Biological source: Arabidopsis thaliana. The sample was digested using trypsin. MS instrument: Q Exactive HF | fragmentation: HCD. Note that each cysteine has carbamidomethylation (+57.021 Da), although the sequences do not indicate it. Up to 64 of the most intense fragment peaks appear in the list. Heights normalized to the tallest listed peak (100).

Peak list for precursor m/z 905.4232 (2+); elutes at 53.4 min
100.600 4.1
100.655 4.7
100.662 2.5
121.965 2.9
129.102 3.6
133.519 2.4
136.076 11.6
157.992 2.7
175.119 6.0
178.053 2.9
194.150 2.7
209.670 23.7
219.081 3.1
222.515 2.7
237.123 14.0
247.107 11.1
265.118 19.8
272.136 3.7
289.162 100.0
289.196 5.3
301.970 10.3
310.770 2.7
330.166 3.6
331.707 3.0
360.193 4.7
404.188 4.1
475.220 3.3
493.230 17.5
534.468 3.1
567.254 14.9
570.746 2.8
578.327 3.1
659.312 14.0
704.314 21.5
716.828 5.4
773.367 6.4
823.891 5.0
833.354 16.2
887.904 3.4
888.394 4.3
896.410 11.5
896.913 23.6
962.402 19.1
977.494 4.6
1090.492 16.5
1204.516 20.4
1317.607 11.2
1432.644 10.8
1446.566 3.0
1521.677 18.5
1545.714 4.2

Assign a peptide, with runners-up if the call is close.
YTLDLNKEEHYDNR (very strong)

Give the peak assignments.
m/z 136.076: Imm-Y
m/z 175.119: y1
m/z 237.123: a2
m/z 247.107: b2-H2O
m/z 265.118: b2
m/z 272.136: y2-NH3
m/z 289.162: y2
m/z 330.166: internal TLD
m/z 360.193: b3-H2O
m/z 404.188: y3
m/z 475.220: b4-H2O
m/z 493.230: b4
m/z 567.254: y4
m/z 659.312: y10²⁺
m/z 704.314: y5
m/z 716.828: y11²⁺
m/z 773.367: y12²⁺
m/z 823.891: y13²⁺
m/z 833.354: y6
m/z 896.410: prec-H2O²⁺
m/z 896.913: prec-NH3²⁺
m/z 962.402: y7
m/z 977.494: b8
m/z 1090.492: y8
m/z 1317.607: y10
m/z 1432.644: y11
m/z 1521.677: b12
m/z 1545.714: y12

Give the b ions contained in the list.
b2, b4, b8 and b12.

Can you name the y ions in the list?
y1, y2, y3, y4, y5, y6, y7, y8, y10, y11, y12 and y13.

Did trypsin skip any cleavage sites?
The missed-cleavage count is 1, with no cut after K7.